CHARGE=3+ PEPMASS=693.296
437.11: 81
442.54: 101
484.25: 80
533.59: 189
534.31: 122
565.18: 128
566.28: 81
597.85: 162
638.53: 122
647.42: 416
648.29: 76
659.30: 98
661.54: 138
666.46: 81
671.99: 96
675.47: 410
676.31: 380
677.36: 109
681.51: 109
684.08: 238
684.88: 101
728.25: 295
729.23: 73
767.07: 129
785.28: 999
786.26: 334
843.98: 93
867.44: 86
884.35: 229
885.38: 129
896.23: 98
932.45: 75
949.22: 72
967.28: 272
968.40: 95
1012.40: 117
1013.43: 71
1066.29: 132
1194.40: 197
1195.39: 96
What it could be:
- TNESDGYEAVQVGYQDM(ox)R - almost certain, 99%
Modifications: oxidation on M17
Theoretical neutral mass: 2076.8695 Da
Cleavages seen: 9 of 17
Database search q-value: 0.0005
Precursor neutral mass: 2076.866 Da
Residues whose order the peaks leave open: T1-E3, S4-E8, D16-R18
Marked peaks:
437.11: 81 = y3
442.54: 101 = ?
484.25: 80 = b9 2+
533.59: 189 = b10 2+
534.31: 122 = ?
565.18: 128 = y4
566.28: 81 = ?
597.85: 162 = b11 2+
638.53: 122 = ?
647.42: 416 = b12 2+
648.29: 76 = ?
659.30: 98 = ?
661.54: 138 = ?
666.46: 81 = ?
671.99: 96 = ?
675.47: 410 = b13 2+
676.31: 380 = ?
677.36: 109 = ?
681.51: 109 = ?
684.08: 238 = ?
684.88: 101 = ?
728.25: 295 = y5
729.23: 73 = y5 iso1
767.07: 129 = ?
785.28: 999 = y6
786.26: 334 = y6 iso1
843.98: 93 = ?
867.44: 86 = y15 2+
884.35: 229 = y7
885.38: 129 = y7 iso1
896.23: 98 = b8
932.45: 75 = ?
949.22: 72 = b9-H2O
967.28: 272 = b9
968.40: 95 = b9 iso1
1012.40: 117 = y8
1013.43: 71 = y8 iso1
1066.29: 132 = b10
1194.40: 197 = b11
1195.39: 96 = b11 iso1

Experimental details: Peptides were produced with trypsin as the protease. The mass spectrometer used was LTQ Orbitrap Velos, with CID as the fragmentation method. Fragment masses are of low resolution, good to about 0.5 m/z.